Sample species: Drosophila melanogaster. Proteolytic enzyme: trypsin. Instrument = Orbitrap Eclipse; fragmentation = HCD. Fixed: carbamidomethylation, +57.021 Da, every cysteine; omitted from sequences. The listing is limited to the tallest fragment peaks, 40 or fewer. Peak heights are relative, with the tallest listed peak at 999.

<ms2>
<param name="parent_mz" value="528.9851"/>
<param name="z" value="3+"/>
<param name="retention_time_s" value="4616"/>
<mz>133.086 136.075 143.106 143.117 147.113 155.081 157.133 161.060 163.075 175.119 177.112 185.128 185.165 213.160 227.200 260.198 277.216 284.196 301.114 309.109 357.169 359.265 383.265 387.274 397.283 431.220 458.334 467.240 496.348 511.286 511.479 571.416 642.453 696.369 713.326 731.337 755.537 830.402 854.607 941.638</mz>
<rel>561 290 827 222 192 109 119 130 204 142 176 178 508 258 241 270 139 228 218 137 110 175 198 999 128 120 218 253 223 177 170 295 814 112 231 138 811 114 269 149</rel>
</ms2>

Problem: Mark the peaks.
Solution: y1+ +K at 147.11, y2+ +L at 260.20, y3+ +V at 359.27, y4+ +V at 458.33, y5+ +L at 571.42, y6+ +A at 642.45, y7+ +L at 755.54, y8+ +V at 854.61, y9+ +S at 941.64, b2+ +IV at 213.16, b7+ at 731.34, b8+ +V at 830.40, b7-H2O+ at 713.33, a2+ at 185.17, internal LA-CO at 157.13, internal LA at 185.13, internal VLA at 284.20, internal DAN at 301.11, internal ALVV at 383.27, internal VLAL at 397.28

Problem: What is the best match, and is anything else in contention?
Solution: IVDANMSVLALVVLK (confident)

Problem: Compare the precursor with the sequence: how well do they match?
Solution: The theoretical value, m/z 528.9846, yields a relative error of +0.9 ppm.

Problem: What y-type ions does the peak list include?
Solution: y1, y2, y3, y4, y5, y6, y7, y8 and y9.

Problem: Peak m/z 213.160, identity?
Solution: The peak at m/z 213.160 is b2+: the first 2 residues (IV), charge 1+.